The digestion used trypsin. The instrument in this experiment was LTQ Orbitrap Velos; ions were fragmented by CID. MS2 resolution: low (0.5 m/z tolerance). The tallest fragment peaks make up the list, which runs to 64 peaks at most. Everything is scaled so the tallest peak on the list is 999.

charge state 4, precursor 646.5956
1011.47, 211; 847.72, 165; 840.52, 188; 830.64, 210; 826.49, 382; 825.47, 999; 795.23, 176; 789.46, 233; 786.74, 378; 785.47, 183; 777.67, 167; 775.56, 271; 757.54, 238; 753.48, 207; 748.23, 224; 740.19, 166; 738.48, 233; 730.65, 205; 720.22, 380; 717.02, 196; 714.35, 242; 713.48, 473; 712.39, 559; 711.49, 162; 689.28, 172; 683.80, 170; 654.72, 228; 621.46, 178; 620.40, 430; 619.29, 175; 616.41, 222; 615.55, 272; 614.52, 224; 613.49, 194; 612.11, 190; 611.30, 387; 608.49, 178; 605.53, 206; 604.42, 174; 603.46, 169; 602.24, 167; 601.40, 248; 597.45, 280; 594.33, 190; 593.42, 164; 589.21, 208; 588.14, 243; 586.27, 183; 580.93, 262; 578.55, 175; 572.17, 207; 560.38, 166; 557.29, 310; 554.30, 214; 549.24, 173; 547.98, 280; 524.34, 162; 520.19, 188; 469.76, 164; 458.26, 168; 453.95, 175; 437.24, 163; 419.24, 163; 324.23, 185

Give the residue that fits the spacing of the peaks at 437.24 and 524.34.
The distance between the peaks is 87.10, which fits the residue mass of serine (S), 87.03.

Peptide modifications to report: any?
Reportable modification: yes; a heavy SILAC label on K7, a heavy SILAC label on K9 and a heavy SILAC label on K22.

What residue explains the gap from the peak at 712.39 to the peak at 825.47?
It works out to 113.08, which fits leucine or isoleucine (L/I) (residue mass 113.08).

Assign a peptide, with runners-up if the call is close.
HWLSDVK[Label:13C(6)15N(2)]DK[Label:13C(6)15N(2)]NSVFSVLDEEIAK[Label:13C(6)15N(2)] - 0.99

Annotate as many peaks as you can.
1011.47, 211 y(9); 847.72, 165 ?; 840.52, 188 ?; 830.64, 210 b(14)^2; 826.49, 382 y(7) M+1; 825.47, 999 y(7); 795.23, 176 ?; 789.46, 233 ?; 786.74, 378 b(13)^2 or b(20)^3; 785.47, 183 ?; 777.67, 167 ?; 775.56, 271 ?; 757.54, 238 ?; 753.48, 207 ?; 748.23, 224 ?; 740.19, 166 ?; 738.48, 233 b(6); 730.65, 205 ?; 720.22, 380 ?; 717.02, 196 ?; 714.35, 242 ?; 713.48, 473 ?; 712.39, 559 y(6); 711.49, 162 ?; 689.28, 172 ?; 683.80, 170 ?; 654.72, 228 ?; 621.46, 178 ?; 620.40, 430 b(10)^2; 619.29, 175 ?; 616.41, 222 ?; 615.55, 272 ?; 614.52, 224 ?; 613.49, 194 ?; 612.11, 190 ?; 611.30, 387 ?; 608.49, 178 ?; 605.53, 206 ?; 604.42, 174 ?; 603.46, 169 ?; 602.24, 167 ?; 601.40, 248 ?; 597.45, 280 y(5); 594.33, 190 ?; 593.42, 164 ?; 589.21, 208 ?; 588.14, 243 ?; 586.27, 183 ?; 580.93, 262 ?; 578.55, 175 ?; 572.17, 207 ?; 560.38, 166 ?; 557.29, 310 ?; 554.30, 214 ?; 549.24, 173 ?; 547.98, 280 ?; 524.34, 162 b(4); 520.19, 188 ?; 469.76, 164 ?; 458.26, 168 ?; 453.95, 175 ?; 437.24, 163 b(3); 419.24, 163 b(3)-H2O; 324.23, 185 b(2)

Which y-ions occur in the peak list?
y5, y6, y7 and y9.